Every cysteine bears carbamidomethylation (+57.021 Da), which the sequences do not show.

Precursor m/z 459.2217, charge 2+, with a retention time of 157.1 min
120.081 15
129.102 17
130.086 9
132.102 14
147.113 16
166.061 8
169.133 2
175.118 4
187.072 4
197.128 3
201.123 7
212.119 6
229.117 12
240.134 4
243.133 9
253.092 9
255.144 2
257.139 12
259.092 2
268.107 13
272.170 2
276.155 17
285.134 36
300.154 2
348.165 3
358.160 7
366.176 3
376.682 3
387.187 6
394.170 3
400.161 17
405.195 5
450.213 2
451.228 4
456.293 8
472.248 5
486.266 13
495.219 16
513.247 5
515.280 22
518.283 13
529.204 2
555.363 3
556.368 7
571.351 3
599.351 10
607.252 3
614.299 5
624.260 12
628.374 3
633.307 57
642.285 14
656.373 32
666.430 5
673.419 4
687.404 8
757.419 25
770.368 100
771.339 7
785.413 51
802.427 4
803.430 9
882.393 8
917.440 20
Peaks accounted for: 147.11 (y1), 276.16 (y2), 405.20 (y3), 518.28 (y4), 633.31 (y5), 770.37 (y6), 285.13 (b2), 400.16 (b3), 513.25 (b4), 642.29 (b5), 771.34 (b6), 129.10 (y1-H2O), 130.09 (y1-NH3), 387.19 (y3-H2O), 376.68 (y6-H2O++), 257.14 (a2), 450.21 (precursor-H2O++), 917.44 (precursor), 201.12 (internal-DL-CO), 229.12 (internal-DL), 243.13 (internal-LE), 253.09 (internal-HD), 259.09 (internal-EE), 358.16 (internal-DLE), 366.18 (internal-HDL), 495.22 (internal-HDLE), 120.08 (F immonium)
Peptide matches:
#1 FHDLEEK, 99%
Modifications: none
Theoretical neutral mass: 916.4290 Da
Precursor mass error: -0.2 ppm
Share of listed intensity explained: 58%

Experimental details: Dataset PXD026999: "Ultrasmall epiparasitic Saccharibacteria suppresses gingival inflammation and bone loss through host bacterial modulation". The material is from Schaalia odontolytica. The study asks how association with the ultrasmall epibiont Saccharibacteria (TM7) changes its host bacterium Schaalia odontolytica XH001 and its ability to induce periodontal inflammation. Cell wall proteomes of XH001 cultures with and without the TM7 epibiont (5 biological replicates each) were compared by nanoLC-MS/MS. Cleaved with trypsin. Instrument for these spectra: Orbitrap Fusion.